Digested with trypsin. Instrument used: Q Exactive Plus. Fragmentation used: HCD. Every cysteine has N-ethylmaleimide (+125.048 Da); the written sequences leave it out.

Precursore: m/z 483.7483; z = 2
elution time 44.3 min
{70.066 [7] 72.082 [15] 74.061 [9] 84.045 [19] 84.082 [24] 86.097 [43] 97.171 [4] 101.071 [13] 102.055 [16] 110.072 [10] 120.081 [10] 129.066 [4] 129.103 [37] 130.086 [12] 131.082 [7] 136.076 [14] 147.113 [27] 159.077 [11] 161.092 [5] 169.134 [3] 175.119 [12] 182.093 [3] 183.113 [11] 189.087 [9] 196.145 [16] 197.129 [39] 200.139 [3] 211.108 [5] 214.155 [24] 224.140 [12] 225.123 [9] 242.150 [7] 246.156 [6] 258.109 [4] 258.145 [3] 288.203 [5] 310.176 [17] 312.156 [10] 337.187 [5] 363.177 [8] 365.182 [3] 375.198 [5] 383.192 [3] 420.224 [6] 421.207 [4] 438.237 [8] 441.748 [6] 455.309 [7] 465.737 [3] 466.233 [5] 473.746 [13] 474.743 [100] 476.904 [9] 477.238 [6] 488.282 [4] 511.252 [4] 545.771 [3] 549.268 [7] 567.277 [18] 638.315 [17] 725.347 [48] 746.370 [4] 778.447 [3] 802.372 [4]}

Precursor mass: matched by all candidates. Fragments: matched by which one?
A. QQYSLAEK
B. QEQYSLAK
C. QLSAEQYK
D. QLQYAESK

C
Match counts for b and y ions: 1 for A, 2 for B, 8 for C and 4 for D.

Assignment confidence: secure, 99%
Annotation: y1+ at 147.113, y2+ at 310.176, y3+ at 438.237, y4+ at 567.277, y5+ at 638.315, y6+ at 725.347, y6++ at 363.177, b2+ at 242.150, y1-H2O+ at 129.103, y1-NH3+ at 130.086, y3-H2O+ at 420.224, y3-NH3+ at 421.207, y4-H2O+ at 549.268, b2-H2O+ at 224.140, b2-NH3+ at 225.123, b3-NH3+ at 312.156, b4-NH3+ at 383.192, b5-H2O+ at 511.252, b7-H2O+ at 802.372, a1+ at 101.071, a2+ at 214.155, p-H2O++ at 474.743, int SA-CO at 131.082, int SA at 159.077, int EQ at 258.109, E-H2O immonium at 84.045, K-NH3 immonium at 84.082, L/I immonium at 86.097, E immonium at 102.055, Y immonium at 136.076